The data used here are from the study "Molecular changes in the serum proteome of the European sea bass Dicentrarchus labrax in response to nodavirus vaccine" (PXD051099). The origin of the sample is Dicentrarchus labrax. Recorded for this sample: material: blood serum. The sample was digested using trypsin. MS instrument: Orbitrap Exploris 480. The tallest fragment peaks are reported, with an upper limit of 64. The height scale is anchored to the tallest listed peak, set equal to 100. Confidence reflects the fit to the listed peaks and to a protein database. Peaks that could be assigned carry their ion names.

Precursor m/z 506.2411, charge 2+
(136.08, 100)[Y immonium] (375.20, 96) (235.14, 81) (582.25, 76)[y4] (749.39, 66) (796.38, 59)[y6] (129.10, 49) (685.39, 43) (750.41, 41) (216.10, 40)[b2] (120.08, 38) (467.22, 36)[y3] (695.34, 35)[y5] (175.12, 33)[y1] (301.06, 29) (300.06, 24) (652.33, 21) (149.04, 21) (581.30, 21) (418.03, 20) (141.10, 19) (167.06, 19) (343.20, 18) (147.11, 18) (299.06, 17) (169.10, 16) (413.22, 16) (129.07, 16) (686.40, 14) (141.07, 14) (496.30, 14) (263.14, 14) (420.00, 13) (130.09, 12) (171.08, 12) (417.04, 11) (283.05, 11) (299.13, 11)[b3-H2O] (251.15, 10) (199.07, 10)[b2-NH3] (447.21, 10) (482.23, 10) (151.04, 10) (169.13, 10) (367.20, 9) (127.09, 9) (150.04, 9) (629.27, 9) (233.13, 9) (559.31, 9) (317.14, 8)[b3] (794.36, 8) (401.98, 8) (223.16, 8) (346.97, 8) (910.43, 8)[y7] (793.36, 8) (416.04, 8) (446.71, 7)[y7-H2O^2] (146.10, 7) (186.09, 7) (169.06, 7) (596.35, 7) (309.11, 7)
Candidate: TNTIDYQ[Deamidated]R (very strong, 98%)
Modifications: deamidation on Q7 | Molecular formula: C42H66N12O17 | Calculated monoisotopic mass: 1010.4669 Da | Precursor error: +0.7 ppm | Share of listed intensity explained: 30% | Bond coverage: 6 of 7 | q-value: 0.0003 | Protein match: B30.2/SPRY domain-containing protein (si:ch211-14a17.10, A0A8P4GA14) | Protein's organism: Dicentrarchus labrax | Neutral mass: 1010.468 Da | Order not shown by the fragments: Y6-Q7